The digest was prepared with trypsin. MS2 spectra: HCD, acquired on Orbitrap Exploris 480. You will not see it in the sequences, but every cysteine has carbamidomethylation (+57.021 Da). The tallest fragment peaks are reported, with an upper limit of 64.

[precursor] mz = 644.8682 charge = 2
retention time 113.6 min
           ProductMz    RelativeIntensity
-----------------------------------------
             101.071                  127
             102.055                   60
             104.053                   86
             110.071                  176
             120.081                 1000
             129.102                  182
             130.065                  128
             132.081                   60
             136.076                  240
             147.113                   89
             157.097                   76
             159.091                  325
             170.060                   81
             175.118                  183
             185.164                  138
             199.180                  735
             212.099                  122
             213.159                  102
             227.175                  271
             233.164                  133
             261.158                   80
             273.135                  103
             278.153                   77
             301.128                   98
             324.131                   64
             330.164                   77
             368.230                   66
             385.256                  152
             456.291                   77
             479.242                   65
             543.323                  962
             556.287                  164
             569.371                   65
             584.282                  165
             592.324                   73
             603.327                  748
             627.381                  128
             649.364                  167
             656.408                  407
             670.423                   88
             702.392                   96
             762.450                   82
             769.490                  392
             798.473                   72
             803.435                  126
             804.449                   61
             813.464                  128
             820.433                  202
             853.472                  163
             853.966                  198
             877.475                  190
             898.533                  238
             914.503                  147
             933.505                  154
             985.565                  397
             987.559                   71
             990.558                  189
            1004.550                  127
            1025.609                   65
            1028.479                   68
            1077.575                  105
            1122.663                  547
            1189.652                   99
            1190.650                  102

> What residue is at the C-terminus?
Arginine, R.

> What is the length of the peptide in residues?
12 residues long.

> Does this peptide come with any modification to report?
No reportable modification.

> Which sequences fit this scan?
- VGFSELLPLGTR (99%)

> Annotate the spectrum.
| m/z | ion |
|---|---|
| 120.081 | immonium F |
| 543.323 | y5 |
| 656.408 | y6 |
| 985.565 | y9 |
| 769.490 | y7 |
| 898.533 | y8 |
| 175.118 | y1 |
| 129.102 | a2 |
| 1190.650 | y11 iso1 |
| 1189.652 | y11 |
| 330.164 | int. SEL |
| 157.097 | b2 |
| 102.055 | immonium E |
Probably co-isolated: IIFLEGHPNLQTLAPLR/3 at m/z 644.71, with b2 227.175, y3 385.256, y4 456.291, y5 569.371, y6 670.423, y9 1025.609, y10 1122.663